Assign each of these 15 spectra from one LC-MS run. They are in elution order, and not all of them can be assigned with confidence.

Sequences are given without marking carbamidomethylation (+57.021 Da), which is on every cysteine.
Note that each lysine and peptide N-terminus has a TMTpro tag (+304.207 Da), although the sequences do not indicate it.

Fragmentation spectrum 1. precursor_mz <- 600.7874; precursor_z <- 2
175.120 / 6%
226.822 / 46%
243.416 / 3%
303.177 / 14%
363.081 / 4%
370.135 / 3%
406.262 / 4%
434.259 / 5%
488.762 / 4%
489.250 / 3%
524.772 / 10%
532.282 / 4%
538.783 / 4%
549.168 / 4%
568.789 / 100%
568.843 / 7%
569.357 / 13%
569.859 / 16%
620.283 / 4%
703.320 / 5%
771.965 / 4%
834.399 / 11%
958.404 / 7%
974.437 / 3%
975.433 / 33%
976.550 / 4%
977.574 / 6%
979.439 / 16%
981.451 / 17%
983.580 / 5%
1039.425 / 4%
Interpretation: EM[+15.9949]MGEQR
Confidence: high, 85%
Close rivals: something unlisted, very low, 15%
Error: +0.3 ppm
Intensity explained: 40%
Precursor neutral mass: 1199.560 Da
Order taken from the database: M3-E5
Fragment ions:
175.120 y1
303.177 y2
406.262 a1
434.259 b1
568.789 parent-CH4SO²⁺
620.283 y5
703.320 y6-CH4SO
834.399 b5-CH4SO

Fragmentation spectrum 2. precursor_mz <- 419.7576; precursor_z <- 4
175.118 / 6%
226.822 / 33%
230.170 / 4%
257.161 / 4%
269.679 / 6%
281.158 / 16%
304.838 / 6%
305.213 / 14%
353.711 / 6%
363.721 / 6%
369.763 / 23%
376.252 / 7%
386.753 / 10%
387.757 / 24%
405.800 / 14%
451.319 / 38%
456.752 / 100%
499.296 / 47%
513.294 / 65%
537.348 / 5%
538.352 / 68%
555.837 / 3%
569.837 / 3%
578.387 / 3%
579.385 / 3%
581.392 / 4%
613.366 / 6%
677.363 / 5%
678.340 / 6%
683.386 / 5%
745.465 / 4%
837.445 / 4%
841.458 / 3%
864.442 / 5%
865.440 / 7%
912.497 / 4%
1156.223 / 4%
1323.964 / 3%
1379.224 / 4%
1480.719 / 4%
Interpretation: QRHDALISK
Confidence: very high, 99%
Error: -0.8 ppm
Intensity explained: 58%
Precursor neutral mass: 1675.001 Da
Order taken from the database: Q1-H3
Fragment ions:
269.679 y2²⁺
281.158 b4³⁺
304.838 b5³⁺
305.213 whole tag
363.721 b3²⁺
451.319 y1
456.752 b5²⁺
513.294 b6²⁺
538.352 y2
569.837 b7²⁺
613.366 y8-H2O²⁺
841.458 b4
912.497 b5

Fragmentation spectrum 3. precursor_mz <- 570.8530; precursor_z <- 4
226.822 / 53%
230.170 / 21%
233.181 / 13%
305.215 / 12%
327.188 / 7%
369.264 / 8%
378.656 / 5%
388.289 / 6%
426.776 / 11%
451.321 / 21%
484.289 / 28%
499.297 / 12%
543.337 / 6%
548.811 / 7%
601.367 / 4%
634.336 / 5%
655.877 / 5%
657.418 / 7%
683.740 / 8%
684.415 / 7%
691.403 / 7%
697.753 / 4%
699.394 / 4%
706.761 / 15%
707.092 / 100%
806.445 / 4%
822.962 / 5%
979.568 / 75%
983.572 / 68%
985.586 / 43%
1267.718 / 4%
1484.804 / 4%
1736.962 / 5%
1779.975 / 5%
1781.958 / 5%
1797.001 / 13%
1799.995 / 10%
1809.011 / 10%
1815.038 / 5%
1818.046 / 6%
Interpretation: KDDETLSKK
Confidence: high, 90%
Error: -0.6 ppm
Intensity explained: 16%
Precursor neutral mass: 2279.383 Da
Order taken from the database: T5-L6
Fragment ions:
305.215 whole tag
369.264 b1²⁺
426.776 b2²⁺
451.321 y1
484.289 b3²⁺
548.811 b4²⁺
655.877 b6²⁺
657.418 y6²⁺
699.394 b7²⁺

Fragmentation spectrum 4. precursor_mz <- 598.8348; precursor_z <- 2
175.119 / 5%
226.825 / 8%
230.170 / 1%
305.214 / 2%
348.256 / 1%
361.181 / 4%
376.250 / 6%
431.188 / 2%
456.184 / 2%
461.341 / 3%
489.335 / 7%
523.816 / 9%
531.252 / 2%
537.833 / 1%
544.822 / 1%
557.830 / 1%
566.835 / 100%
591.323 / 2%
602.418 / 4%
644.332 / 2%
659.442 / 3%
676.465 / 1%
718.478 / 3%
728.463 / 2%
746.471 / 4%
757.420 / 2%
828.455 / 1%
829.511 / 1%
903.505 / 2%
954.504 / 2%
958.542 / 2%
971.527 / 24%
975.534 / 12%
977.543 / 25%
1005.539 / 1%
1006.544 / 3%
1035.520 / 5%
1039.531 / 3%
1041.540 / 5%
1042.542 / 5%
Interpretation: AILGSM[+15.9949]ER
Confidence: high, 90%
Error: -0.4 ppm
Intensity explained: 55%
Precursor neutral mass: 1195.655 Da
Order taken from the database: M6-E7
Fragment ions:
175.119 y1
305.214 whole tag
348.256 a1
376.250 b1
461.341 a2
489.335 b2
531.252 y5-CH4SO
566.835 parent-CH4SO²⁺
602.418 b3
644.332 y6-CH4SO
659.442 b4
718.478 a5
728.463 b5-H2O
746.471 b5
757.420 y7-CH4SO
829.511 b6-CH4SO

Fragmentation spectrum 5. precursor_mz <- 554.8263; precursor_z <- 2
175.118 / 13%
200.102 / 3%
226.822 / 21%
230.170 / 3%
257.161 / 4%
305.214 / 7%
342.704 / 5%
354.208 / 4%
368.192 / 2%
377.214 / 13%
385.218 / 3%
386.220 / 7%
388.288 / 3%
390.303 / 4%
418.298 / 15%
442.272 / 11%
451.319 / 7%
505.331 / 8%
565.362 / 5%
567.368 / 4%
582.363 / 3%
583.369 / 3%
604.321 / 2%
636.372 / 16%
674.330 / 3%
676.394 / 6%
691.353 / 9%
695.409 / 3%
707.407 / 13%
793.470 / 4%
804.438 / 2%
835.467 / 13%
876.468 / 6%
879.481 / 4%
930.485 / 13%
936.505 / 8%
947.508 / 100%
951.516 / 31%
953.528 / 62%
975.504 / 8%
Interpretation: ISMAQVR
Confidence: very high, 99%
Error: -1.3 ppm
Intensity explained: 24%
Precursor neutral mass: 1107.638 Da
Order taken from the database: none
Fragment ions:
175.118 y1
257.161 y2-NH3
305.214 whole tag
385.218 y3-NH3
390.303 a1
418.298 b1
505.331 b2
604.321 y5
636.372 b3
674.330 y6-NH3
691.353 y6
707.407 b4
835.467 b5

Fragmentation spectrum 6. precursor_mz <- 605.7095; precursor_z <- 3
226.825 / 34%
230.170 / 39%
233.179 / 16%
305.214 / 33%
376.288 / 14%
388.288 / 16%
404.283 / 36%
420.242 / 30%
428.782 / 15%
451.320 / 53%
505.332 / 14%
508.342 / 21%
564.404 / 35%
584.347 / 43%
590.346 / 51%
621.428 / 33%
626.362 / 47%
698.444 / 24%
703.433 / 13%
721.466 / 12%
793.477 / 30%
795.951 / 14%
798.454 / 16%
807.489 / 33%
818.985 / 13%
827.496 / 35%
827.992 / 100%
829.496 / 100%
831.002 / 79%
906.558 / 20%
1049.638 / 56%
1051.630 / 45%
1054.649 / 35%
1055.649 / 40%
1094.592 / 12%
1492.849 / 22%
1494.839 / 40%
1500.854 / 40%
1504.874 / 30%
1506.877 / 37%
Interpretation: DGKLNDLK
Confidence: very high, 99%
Error: -0.9 ppm
Intensity explained: 20%
Precursor neutral mass: 1814.107 Da
Order taken from the database: G2-K3, N5-D6
Fragment ions:
305.214 whole tag
420.242 b1
451.320 y1
564.404 y2
626.362 b6²⁺
698.444 y7²⁺
793.477 y4
906.558 y5

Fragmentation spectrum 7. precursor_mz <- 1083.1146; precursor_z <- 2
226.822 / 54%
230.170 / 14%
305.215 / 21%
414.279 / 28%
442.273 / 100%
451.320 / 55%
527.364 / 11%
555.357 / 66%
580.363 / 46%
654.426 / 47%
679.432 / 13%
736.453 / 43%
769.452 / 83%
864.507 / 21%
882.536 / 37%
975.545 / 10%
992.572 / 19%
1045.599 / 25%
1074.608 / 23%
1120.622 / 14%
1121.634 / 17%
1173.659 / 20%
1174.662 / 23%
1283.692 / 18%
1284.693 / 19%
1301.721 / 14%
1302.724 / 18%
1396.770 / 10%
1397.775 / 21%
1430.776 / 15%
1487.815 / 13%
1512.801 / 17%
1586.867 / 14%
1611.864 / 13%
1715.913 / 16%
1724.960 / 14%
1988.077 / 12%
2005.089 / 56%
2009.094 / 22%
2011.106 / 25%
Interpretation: HLVDLYQQQGVEK
Confidence: very high, 99%
Error: +0.4 ppm
Intensity explained: 72%
Precursor neutral mass: 2164.215 Da
Order taken from the database: none
Fragment ions:
305.215 whole tag
414.279 a1
442.273 b1
451.320 y1
527.364 a2
555.357 b2
580.363 y2
654.426 b3
679.432 y3
736.453 y4
769.452 b4
864.507 y5
882.536 b5
975.545 y6-NH3
992.572 y6
1045.599 b6
1074.608 parent-NH3²⁺
1120.622 y7
1121.634 y7 isotope
1173.659 b7
1174.662 b7 isotope
1283.692 y8
1284.693 b8-NH3
1301.721 b8
1302.724 b8 isotope
1396.770 y9

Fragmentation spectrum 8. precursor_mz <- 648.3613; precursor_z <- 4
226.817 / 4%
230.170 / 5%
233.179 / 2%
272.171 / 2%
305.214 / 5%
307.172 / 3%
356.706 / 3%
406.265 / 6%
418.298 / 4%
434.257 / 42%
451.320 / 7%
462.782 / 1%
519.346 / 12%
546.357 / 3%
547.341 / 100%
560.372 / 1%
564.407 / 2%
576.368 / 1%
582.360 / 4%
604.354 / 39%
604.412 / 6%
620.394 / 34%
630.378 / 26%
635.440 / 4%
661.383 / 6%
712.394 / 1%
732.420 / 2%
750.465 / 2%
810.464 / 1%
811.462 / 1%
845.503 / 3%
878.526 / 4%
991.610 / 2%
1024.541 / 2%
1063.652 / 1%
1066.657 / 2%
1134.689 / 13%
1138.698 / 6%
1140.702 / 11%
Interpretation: NGHVVIAGDGQATLGNTVMK
Confidence: high, 90%
Error: -1.3 ppm
Intensity explained: 6%
Precursor neutral mass: 2589.416 Da
Order taken from the database: N1-H3, V5-I6, A7-V18
Fragment ions:
305.214 whole tag
307.172 b3²⁺
356.706 b4²⁺
451.320 y1
462.782 b6²⁺
582.360 y2

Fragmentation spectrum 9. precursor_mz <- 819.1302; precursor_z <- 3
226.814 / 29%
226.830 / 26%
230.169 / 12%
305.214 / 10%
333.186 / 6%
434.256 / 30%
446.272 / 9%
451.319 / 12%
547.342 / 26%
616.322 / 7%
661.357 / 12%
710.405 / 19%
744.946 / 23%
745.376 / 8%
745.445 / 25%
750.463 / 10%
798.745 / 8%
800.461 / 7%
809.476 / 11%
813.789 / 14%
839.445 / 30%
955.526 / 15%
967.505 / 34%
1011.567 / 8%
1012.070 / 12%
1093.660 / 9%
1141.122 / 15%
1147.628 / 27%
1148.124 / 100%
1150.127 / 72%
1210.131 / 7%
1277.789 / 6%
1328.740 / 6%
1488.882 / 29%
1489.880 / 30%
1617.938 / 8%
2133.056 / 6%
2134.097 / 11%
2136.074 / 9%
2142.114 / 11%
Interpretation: EIYEQPNAIKNTLTGR
Confidence: very high, 99%
Error: -1.6 ppm
Intensity explained: 46%
Precursor neutral mass: 2454.369 Da
Order taken from the database: P6-N7, A8-I9, N11-T12, T14-G15
Fragment ions:
305.214 whole tag
333.186 y3
434.256 b1
446.272 y4
547.342 b2
661.357 y6
710.405 b3
744.946 y11²⁺
745.445 y11²⁺ isotope
800.461 y12-NH3²⁺
839.445 b4
967.505 b5
1011.567 y15²⁺
1012.070 y15²⁺ isotope
1093.660 y7
1141.122 b15²⁺
1277.789 y9
1488.882 y11
1489.880 y11 isotope

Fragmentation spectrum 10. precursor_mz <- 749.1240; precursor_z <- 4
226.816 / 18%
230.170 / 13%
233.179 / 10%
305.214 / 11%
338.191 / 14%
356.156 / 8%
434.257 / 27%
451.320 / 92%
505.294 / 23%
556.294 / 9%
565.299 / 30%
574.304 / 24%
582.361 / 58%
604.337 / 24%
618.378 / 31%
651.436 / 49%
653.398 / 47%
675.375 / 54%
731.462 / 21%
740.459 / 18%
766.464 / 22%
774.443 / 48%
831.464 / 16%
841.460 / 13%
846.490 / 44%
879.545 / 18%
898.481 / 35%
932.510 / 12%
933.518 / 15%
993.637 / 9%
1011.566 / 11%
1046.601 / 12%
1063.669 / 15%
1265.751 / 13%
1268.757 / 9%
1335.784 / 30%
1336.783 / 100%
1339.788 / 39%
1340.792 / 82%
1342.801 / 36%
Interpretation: NGQAVGTNTIGSSEACMLGGMAMK
Confidence: high, 90%
Error: -2.2 ppm
Intensity explained: 36%
Precursor neutral mass: 2992.467 Da
Order taken from the database: N1-Q3, N8-M17, G20-M21
Fragment ions:
305.214 whole tag
451.320 y1
582.361 y2
604.337 b3
653.398 y3
675.375 b4
774.443 b5
831.464 b6
841.460 y5
898.481 y6
932.510 b7
1011.566 y7
Looks chimeric with: EALLDSLK [z=2] - b2 505.294, b3 618.378, y3 651.436, b4 731.462, y4 766.464, b5 846.490, y5 879.545, b6 933.518, b7 1046.601, y7 1063.669

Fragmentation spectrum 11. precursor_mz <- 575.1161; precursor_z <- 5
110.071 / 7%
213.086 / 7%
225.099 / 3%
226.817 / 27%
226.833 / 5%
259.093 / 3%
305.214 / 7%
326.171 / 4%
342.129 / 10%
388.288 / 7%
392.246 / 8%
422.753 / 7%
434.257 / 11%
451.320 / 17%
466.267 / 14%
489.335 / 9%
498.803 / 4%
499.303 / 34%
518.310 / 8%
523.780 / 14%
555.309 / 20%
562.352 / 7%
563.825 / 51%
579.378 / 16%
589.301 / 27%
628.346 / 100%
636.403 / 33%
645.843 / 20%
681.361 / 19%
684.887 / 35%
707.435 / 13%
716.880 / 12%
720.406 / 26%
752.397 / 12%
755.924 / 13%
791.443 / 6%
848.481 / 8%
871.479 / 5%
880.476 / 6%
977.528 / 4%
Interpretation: EMKEELAAALMDSHQQK
Confidence: very high, 99%
Error: -0.4 ppm
Intensity explained: 77%
Precursor neutral mass: 2870.544 Da
Order taken from the database: M2-K3
Fragment ions:
110.071 imm. H
225.099 int SH
259.093 int EE
305.214 whole tag
422.753 y4²⁺
434.257 b1
451.320 y1
466.267 y5²⁺
499.303 b3²⁺
523.780 y6²⁺
555.309 b4-NH3²⁺
562.352 y2-NH3
563.825 b4²⁺
579.378 y2
589.301 y7²⁺
628.346 b5²⁺
645.843 y8²⁺
681.361 y9²⁺
684.887 b6²⁺
707.435 y3
716.880 y10²⁺
720.406 b7²⁺
752.397 y11²⁺
755.924 b8²⁺
791.443 b9²⁺

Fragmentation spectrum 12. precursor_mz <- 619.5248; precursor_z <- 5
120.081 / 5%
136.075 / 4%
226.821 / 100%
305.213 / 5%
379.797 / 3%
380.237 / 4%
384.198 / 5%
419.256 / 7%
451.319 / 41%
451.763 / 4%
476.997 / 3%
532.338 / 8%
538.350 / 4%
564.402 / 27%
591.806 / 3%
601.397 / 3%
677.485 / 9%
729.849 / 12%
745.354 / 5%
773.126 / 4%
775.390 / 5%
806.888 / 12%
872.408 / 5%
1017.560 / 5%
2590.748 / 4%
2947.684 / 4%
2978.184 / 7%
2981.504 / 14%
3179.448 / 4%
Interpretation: NIVDGNHQM[+15.9949]EPGMPESFNVLLK
Confidence: high, 90%
Error: -1.4 ppm
Intensity explained: 43%
Precursor neutral mass: 3092.588 Da
Order taken from the database: V3-Q8, M9-E10, P11-G12, P14-V19
Fragment ions:
120.081 imm. F
305.213 whole tag
419.256 b1
451.319 y1
532.338 b2
564.402 y2
591.806 b8²⁺
677.485 y3
729.849 b10²⁺
806.888 b12²⁺
872.408 b13²⁺

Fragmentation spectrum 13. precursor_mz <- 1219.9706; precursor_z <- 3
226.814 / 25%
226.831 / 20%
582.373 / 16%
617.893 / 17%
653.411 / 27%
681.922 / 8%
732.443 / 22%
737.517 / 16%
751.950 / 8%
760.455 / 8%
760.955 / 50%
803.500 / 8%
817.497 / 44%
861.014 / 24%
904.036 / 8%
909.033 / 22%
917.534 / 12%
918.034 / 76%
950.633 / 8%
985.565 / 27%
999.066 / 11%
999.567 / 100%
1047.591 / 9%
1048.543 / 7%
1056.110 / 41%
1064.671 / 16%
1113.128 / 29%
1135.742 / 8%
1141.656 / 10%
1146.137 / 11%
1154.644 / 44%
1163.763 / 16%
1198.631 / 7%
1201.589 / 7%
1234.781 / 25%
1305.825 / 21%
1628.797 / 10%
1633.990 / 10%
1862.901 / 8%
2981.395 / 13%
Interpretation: VDEIATDVDKTPHAWYFQQAGNGIFAR
Confidence: low, 60%
Close rivals: something unlisted, low, 40%
Precursor neutral mass: 3656.890 Da
Fragment ions:
1048.543 b7
1198.631 y18²⁺
1628.797 y14
1862.901 y16

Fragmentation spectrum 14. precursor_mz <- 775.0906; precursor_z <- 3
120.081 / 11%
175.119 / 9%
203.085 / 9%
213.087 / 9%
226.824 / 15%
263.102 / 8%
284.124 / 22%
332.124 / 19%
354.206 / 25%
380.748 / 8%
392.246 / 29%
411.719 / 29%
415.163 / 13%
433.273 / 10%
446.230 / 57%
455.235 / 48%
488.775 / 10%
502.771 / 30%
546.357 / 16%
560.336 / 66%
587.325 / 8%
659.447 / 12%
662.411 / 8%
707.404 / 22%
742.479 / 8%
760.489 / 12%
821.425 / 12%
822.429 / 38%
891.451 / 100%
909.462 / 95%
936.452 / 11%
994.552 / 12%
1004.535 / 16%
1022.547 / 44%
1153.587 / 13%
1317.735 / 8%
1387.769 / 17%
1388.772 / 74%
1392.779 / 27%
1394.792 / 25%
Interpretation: QIITVSVNDLDSFGQGVAR
Confidence: high, 90%
Error: -0.2 ppm
Intensity explained: 10%
Precursor neutral mass: 2322.250 Da
Order taken from the database: I3-T4, V5-L10, S12-F13, G14-A18
Fragment ions:
120.081 imm. F
175.119 y1
433.273 b1
546.357 b2
587.325 y6
742.479 b4-H2O
760.489 b4
821.425 y8
936.452 y9

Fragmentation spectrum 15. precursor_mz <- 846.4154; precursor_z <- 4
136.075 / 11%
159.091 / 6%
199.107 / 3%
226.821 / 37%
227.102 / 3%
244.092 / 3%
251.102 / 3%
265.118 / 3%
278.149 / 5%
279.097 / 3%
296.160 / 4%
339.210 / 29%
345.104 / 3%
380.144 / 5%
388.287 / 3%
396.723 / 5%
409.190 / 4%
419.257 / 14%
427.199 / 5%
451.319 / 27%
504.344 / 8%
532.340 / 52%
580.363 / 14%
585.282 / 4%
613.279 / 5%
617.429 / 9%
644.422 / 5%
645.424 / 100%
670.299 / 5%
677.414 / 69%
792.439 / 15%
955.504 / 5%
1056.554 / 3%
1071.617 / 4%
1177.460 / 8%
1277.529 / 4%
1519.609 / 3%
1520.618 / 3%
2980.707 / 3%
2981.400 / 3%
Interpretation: NLIPPTMWGYNDDVQDYTYDPEK
Confidence: high, 90%
Error: -1.1 ppm
Intensity explained: 85%
Precursor neutral mass: 3381.632 Da
Order taken from the database: P4-M7, W8-Y17
Fragment ions:
136.075 imm. Y
159.091 imm. W
199.107 int PT
227.102 int PE
244.092 int QD
251.102 int DY-CO
265.118 int YT
278.149 int PPT-H2O
279.097 int DY
296.160 int PPT
339.210 y3²⁺
345.104 int NDD
380.144 int DYT
396.723 y4²⁺
419.257 b1
427.199 int PPTM
451.319 y1
504.344 a2
532.340 b2
580.363 y2
613.279 int PPTMW
617.429 a3
645.424 b3
670.299 int PPTMWG
677.414 y3
792.439 y4
955.504 y5
1056.554 y6
1071.617 b7

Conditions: Enzyme: trypsin. Mass spectrometer used: Orbitrap Fusion Lumos.